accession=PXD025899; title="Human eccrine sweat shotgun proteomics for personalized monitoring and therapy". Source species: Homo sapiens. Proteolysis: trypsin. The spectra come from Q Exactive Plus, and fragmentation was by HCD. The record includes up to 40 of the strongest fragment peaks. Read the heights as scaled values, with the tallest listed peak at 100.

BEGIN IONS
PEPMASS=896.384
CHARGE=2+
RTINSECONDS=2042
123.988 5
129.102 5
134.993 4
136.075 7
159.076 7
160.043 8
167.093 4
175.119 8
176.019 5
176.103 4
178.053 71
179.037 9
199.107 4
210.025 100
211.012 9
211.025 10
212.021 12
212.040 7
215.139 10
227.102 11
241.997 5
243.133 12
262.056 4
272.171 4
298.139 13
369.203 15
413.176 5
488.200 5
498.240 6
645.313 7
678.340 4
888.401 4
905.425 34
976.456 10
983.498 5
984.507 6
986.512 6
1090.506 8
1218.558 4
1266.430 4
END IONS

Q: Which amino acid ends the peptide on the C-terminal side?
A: Residue: arginine (R).

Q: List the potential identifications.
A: IEDDNDNAPYFEH[Carbamidomethyl]R
Estimated probability: 90%

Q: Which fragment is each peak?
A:
| m/z | ion |
|---|---|
| 136.075 | immonium Y |
| 175.119 | y1 |
| 215.139 | a2 |
| 243.133 | b2 |
| 369.203 | y2 |
| 498.240 | y3 |
| 645.313 | y4 |
| 888.401 | y6-NH3 |
| 905.425 | y6 |
| 976.456 | y7 |
| 1090.506 | y8 |

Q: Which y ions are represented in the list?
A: y1, y2, y3, y4, y6, y7 and y8.

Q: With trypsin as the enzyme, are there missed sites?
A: Missed sites: 0.